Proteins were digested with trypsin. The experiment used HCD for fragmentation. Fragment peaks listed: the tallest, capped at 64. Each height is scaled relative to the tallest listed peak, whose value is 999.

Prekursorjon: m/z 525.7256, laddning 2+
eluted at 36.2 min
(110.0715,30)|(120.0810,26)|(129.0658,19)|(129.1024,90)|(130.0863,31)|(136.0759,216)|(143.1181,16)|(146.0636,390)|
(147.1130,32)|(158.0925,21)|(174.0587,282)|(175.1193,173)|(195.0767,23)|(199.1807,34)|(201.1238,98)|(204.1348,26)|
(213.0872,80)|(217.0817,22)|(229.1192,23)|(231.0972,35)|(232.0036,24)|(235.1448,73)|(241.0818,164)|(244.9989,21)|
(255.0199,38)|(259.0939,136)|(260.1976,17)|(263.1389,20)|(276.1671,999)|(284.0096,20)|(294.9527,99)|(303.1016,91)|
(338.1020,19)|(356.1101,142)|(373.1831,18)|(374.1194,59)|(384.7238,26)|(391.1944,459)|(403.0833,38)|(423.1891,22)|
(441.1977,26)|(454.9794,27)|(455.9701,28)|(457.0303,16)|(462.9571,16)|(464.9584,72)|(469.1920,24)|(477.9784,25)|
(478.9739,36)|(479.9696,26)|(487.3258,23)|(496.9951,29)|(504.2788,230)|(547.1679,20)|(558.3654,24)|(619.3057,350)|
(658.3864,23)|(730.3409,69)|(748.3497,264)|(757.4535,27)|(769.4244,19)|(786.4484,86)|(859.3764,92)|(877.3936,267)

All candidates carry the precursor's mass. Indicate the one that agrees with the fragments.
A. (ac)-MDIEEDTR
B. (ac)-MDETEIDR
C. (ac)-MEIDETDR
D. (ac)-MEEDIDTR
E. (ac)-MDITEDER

(ac)-MEEDIDTR, candidate D. The matched b and y ions number 5 for A, 3 for B, 6 for C, 10 for D and 3 for E.

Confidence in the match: confident, 99%
Peak assignments:
ion	m/z
a1	146.0636
y1-NH3	158.0925
b1	174.0587
y1	175.1193
int DI-CO	201.1238
int DT	217.0817
int DI	229.1192
int EE-CO	231.0972
int EE-H2O	241.0818
int EE	259.0939
y2	276.1671
b2	303.1016
int EED-H2O	356.1101
y3-H2O	373.1831
int EED	374.1194
y3	391.1944
y4	504.2788
b4	547.1679
y5	619.3057
y6-H2O	730.3409
y6	748.3497
y7-H2O	859.3764
y7	877.3936